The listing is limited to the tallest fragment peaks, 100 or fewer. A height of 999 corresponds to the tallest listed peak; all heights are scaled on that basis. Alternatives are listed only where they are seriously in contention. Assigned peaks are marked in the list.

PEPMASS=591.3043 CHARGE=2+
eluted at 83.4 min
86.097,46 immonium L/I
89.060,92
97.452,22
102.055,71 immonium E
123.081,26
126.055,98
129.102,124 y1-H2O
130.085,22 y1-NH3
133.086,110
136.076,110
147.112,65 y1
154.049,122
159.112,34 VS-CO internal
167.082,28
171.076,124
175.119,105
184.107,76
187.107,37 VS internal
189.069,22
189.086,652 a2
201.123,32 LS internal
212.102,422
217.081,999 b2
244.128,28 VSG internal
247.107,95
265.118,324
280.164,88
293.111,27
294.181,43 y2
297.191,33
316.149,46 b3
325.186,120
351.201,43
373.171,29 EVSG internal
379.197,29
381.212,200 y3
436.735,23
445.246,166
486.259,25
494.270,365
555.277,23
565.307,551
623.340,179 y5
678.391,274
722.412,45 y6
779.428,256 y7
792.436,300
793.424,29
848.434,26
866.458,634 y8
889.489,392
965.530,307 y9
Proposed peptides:
* SEVSGVELSFK	99%
Mods: none; Molecular formula: C52H84N12O19; Calculated mass: 1180.5976 Da; Bond coverage: 8 of 10; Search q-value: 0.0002; From protein: peptidylprolyl isomerase (CHLRE_10g417500v5, A0A2K3D8X0); Species: Chlamydomonas reinhardtii; Neutral mass: 1180.594 Da; Residues the ladder does not order: S1-E2, E7-L8

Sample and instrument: The origin of the sample is Chlamydomonas reinhardtii. Sample conditions: material: soluble secretome of mating gametes; extract: SDS-PAGE gel slice, tryptic digest. Digestion was done with trypsin. MS instrument: Orbitrap Fusion.